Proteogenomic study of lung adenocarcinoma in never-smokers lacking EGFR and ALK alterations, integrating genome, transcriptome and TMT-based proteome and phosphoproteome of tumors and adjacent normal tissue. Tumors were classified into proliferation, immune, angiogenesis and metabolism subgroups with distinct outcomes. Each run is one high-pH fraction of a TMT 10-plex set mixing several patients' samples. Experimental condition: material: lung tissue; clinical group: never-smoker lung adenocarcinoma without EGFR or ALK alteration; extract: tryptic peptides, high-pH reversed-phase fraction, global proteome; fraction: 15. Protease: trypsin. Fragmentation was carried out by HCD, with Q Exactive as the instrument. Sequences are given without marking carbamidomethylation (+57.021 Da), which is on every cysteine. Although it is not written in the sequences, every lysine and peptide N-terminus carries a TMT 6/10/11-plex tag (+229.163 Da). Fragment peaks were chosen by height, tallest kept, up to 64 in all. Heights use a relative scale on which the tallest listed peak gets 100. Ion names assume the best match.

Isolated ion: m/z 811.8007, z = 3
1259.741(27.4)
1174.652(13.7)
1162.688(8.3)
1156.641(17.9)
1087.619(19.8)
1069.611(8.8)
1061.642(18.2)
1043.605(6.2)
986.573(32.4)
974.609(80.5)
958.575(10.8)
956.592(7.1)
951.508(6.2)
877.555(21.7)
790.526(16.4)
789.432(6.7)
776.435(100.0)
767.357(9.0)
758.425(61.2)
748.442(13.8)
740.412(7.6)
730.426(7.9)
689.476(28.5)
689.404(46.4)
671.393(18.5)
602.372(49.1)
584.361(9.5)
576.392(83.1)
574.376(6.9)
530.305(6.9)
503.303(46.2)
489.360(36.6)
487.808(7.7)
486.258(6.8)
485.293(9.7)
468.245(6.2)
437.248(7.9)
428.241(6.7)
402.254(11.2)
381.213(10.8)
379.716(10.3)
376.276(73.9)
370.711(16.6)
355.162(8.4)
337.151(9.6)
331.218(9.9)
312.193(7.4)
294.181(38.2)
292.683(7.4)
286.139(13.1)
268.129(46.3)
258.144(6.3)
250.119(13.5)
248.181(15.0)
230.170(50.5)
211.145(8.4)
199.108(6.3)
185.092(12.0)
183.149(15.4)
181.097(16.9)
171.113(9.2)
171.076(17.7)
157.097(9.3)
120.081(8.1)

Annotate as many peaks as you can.
376.276: y1+ +K, 489.360: y2+ +L, 576.392: y3+ +S, 689.476: y4+ +L, 790.526: y5+ +T, 877.555: y6+ +S, 974.609: y7+ +P, 487.808: y7++, 1061.642: y8+ +S, 1162.688: y9+ +T, 1259.741: y10+ +P, 331.218: b1+ +T, 402.254: b2+ +A, 503.303: b3+ +T, 602.372: b4+ +V, 689.404: b5+ +S, 776.435: b6+ +S, 986.573: b8+ +PL, 1087.619: b9+ +T, 1174.652: b10+ +S, 956.592: y7-H2O+, 485.293: b3-H2O+, 584.361: b4-H2O+, 671.393: b5-H2O+, 758.425: b6-H2O+, 1069.611: b9-H2O+, 1156.641: b10-H2O+, 574.376: a4+, 748.442: a6+, 958.575: a8+, 157.097: internal SP-CO, 171.113: internal PT-CO, 181.097: internal PT-H2O, 183.149: internal PL-CO, 185.092: internal SP, 199.108: internal PT, 211.145: internal PL, 268.129: internal TSP-H2O, 286.139: internal TSP, 294.181: internal PLT-H2O, 312.193: internal PLT, 486.258: internal PSTLS, 230.170: whole tag

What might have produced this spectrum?
TATVSSPLTSPTSPSTLSLK
ID confidence: 0.99

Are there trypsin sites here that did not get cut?
There are none.